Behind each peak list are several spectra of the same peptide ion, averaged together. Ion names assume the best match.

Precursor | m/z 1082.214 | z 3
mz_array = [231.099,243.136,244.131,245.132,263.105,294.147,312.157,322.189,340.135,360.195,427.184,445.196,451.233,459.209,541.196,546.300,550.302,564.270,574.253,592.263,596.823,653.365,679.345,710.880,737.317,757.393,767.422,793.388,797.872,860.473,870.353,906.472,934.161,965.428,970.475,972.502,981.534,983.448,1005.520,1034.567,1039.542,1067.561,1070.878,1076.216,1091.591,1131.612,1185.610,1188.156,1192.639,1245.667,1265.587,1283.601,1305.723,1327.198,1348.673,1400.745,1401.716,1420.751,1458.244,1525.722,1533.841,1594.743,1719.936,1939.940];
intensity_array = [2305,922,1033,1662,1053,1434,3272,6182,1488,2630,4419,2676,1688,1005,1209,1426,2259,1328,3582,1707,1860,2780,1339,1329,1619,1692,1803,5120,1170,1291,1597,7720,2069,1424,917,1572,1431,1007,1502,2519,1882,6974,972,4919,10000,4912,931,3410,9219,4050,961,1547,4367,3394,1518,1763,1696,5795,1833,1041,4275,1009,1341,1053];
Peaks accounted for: y2+ +FR 322.189, y3+ +E 451.233, y4+ +V 550.302, y5+ +E 679.345, y6+ +N 793.388, y7+ +L 906.472, y8+ +K 1034.567, y9+ +G 1091.591, y9++ 546.300, y10+ +T 1192.639, y10++ 596.823, y11+ +L 1305.723, y11++ 653.365, y12+ +D 1420.751, y12++ 710.880, y13+ +L 1533.841, y13++ 767.422, y15+ +SV 1719.936, y15++ 860.473, y17++ +LE 981.534, y19++ +GD 1067.561, y20++ +K 1131.612, y21++ +L 1188.156, y22++ +D 1245.667, y23++ +Y 1327.198, y24++ +F 1400.745, y25++ +D 1458.244, y25+++ 972.502, y26+++ +V 1005.520, b2+ +ET 231.099, b4+ +VD 445.196, b5+ +F 592.263, b7+ +YD 870.353, b8+ +L 983.448, b13+ 1525.722, b17+ 1939.940, b17++ 970.475, b3-H2O+ 312.157, b4-H2O+ 427.184, b5-H2O+ 574.253, b6-H2O+ 737.317, b8-H2O+ 965.428, b11-H2O+ 1265.587, b14-H2O+ 1594.743, b14-H2O++ 797.872, a5+ 564.270, precursor-H2O+++ 1076.216, int. LE 243.136, int. DF 263.105, int. DFYD 541.196
Suggested sequence: ETVDFYDLKGDLESVLDLTGKLNEVEFR
Posterior probability: 99%
PTMs: none
Molecular formula: C145H226N34O50
Monoisotopic mass: 3243.6187 Da
Explained intensity: 87%
Backbone bonds with an ion: 22 of 27
Protein: Phenylalanine--tRNA ligase beta subunit (pheT, P07395)
Protein positions: 610-637
Residues the ladder does not order: E1-T2, G10-D11, L12-E13, S14-V15, F27-R28

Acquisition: Sample from Escherichia coli. Note that fragmentation was by HCD.